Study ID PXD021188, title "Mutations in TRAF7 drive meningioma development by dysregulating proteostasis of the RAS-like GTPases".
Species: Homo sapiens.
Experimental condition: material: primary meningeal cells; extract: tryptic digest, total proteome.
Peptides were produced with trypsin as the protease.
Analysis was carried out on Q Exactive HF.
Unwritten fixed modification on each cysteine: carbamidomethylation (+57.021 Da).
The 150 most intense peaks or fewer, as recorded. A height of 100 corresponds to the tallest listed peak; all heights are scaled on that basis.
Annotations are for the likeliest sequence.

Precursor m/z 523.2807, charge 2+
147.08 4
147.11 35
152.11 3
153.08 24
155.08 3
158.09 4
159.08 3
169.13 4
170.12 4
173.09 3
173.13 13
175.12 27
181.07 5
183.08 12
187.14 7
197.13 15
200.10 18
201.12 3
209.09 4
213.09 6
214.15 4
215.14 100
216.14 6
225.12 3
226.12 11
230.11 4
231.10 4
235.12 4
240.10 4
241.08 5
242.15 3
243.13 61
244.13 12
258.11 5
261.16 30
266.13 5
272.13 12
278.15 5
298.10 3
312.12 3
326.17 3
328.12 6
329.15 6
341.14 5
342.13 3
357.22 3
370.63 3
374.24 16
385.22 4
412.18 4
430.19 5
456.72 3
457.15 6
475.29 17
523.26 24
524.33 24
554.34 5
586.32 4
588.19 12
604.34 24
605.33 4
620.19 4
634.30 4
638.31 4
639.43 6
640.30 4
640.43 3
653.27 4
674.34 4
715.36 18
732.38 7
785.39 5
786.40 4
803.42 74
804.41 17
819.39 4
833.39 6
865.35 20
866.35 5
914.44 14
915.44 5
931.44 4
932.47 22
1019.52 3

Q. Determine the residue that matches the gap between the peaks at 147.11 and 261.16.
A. The peaks are 114.05 apart, matching asparagine (N) with residue mass 114.04.

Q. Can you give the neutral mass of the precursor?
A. 1044.547 Da, found by subtracting 1.00728 from the m/z and multiplying the difference by 2.

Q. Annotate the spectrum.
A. 147.11 (y(1)); 200.10 (int(AQ)); 213.09 (int(ET-H2O)); 215.14 (a(2)); 216.14 (a(2) iso1); 225.12 (b(2)-H2O); 230.11 (int(QE-CO)); 231.10 (int(ET)); 240.10 (int(QE-H2O)); 243.13 (b(2)); 244.13 (y(2)-NH3); 258.11 (int(QE)); 261.16 (y(2)); 329.15 (int(EAQ)); 357.22 (y(3)-NH3); 374.24 (y(3)); 475.29 (y(4)); 586.32 (y(5)-H2O); 604.34 (y(5)); 715.36 (y(6)-NH3); 732.38 (y(6)); 803.42 (y(7)); 932.47 (y(8))

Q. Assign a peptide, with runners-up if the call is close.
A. LEAQETLNK
Confidence in the match: near certain

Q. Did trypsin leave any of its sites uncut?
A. None were missed.

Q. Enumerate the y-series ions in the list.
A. y1, y2, y3, y4, y5, y6, y7 and y8.

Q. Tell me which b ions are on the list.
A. b2.

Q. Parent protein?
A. Golgi integral membrane protein 4 (GOLIM4, O00461), residues 94 to 102.